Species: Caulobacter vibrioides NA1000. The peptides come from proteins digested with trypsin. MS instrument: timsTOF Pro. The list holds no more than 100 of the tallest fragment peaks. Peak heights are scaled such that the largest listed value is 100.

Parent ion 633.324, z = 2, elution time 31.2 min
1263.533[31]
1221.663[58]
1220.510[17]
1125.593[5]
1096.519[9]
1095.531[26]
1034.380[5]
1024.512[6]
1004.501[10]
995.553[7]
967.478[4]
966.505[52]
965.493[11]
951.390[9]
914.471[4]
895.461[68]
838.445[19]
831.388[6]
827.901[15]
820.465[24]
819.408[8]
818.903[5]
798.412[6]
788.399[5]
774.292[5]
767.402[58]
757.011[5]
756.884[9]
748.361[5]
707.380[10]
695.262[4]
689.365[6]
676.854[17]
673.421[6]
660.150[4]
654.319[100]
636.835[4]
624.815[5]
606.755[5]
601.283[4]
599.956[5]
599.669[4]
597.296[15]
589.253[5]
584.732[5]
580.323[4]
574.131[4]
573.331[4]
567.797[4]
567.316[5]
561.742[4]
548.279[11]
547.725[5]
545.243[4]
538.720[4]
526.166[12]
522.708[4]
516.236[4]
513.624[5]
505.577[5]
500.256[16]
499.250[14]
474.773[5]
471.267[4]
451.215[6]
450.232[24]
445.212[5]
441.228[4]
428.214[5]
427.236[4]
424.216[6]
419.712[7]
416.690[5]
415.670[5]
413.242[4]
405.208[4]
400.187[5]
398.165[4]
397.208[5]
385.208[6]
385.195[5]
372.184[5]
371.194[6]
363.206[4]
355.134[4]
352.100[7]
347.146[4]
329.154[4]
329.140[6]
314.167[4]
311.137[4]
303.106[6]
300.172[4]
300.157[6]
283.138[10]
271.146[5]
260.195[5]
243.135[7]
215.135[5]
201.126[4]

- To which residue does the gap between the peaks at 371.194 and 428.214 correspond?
  Gap of 57.020 observed, consistent with residue mass 57.021 for glycine (G).

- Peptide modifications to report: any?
  No reportable modification.

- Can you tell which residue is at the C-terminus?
  Arginine, R.

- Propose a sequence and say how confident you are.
  1) AVEAGALGFSTSR, 90%

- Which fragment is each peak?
  300.157	b3
371.194	b4
428.214	b5
450.232	y4
499.250	b6
548.279	y11++
597.296	y5
624.815	precursor-NH3++
654.319	y6
767.402	y7
798.412	b9-H2O
838.445	y8
895.461	y9
966.505	y10
1004.501	b11
1095.531	y11
Probable co-eluting peptide: LEAAC[Carbamidomethyl]MPENHASAALLAK, 3+, precursor 632.98. Ions: b2 243.135, b4 385.208, b5 545.243, y7 673.421, y12 1221.663